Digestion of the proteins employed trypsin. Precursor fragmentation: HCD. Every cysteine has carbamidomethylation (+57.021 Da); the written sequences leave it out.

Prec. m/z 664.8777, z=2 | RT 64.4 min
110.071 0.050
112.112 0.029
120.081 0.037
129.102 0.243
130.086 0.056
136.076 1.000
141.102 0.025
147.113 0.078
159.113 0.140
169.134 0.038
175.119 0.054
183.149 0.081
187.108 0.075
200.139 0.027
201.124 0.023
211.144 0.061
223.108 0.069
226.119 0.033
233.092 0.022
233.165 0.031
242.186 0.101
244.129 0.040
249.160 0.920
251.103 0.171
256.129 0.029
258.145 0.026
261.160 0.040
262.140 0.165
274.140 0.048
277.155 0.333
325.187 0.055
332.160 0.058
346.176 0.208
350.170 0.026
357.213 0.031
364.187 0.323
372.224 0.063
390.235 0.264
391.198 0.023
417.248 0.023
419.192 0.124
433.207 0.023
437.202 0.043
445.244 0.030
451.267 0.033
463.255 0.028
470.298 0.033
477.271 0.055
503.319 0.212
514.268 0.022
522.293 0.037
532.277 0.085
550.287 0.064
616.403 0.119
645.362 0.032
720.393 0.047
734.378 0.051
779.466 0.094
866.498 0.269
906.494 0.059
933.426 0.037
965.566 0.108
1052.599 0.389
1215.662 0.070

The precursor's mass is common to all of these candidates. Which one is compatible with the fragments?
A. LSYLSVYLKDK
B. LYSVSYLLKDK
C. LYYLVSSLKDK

LYSVSYLLKDK, listed as B.

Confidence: 99%
Annotated peaks: {"129.102": "y1-H2O", "130.086": "y1-NH3", "136.076": "Imm-Y", "147.113": "y1", "159.113": "SV-CO internal", "187.108": "SV internal", "223.108": "YS-CO internal", "233.092": "YS-H2O internal", "242.186": "LK internal", "244.129": "y2-H2O", "249.160": "a2", "251.103": "YS internal", "256.129": "SVS-H2O internal", "262.140": "y2", "274.140": "SVS internal", "277.155": "b2", "332.160": "YSV-H2O internal", "346.176": "b3-H2O", "350.170": "YSV internal", "357.213": "LKD internal", "364.187": "b3", "372.224": "y3-H2O", "390.235": "y3", "437.202": "YSVS internal", "445.244": "b4-H2O", "463.255": "b4", "470.298": "LLKD internal", "477.271": "SYLL internal", "503.319": "y4", "522.293": "a5", "532.277": "b5-H2O", "550.287": "b5", "616.403": "y5", "779.466": "y6", "866.498": "y7", "965.566": "y8", "1052.599": "y9", "1215.662": "y10"}